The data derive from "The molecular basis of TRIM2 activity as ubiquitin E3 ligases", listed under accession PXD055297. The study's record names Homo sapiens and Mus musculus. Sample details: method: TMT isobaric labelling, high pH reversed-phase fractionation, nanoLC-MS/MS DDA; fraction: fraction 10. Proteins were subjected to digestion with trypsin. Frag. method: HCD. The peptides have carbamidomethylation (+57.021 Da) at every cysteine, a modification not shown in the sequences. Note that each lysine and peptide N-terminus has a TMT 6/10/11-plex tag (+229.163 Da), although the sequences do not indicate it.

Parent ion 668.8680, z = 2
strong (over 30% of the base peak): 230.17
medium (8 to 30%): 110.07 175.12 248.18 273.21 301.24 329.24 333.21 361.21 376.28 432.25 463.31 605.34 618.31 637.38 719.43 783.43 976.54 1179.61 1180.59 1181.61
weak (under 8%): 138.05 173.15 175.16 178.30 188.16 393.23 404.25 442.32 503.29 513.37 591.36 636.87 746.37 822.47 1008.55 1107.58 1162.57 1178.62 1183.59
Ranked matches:
1. MAADQQSK | 0.99
Modifications: only the fixed ones | Monoisotopic mass: 1335.7222 Da | Bond coverage: 7 of 7 | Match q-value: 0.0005 | Protein: Teashirt homolog 2 (Tshz2, Q68FE9) | Protein positions: 955-962 | Measured neutral mass: 1335.721 Da | Residues whose order the peaks leave open: none
Peak labels:
376.28	y1
463.31	y2
591.36	y3
719.43	y4
976.54	y7
361.21	b1
432.25	b2
503.29	b3
618.31	b4
746.37	b5
333.21	a1
404.25	a2
230.17	intact tag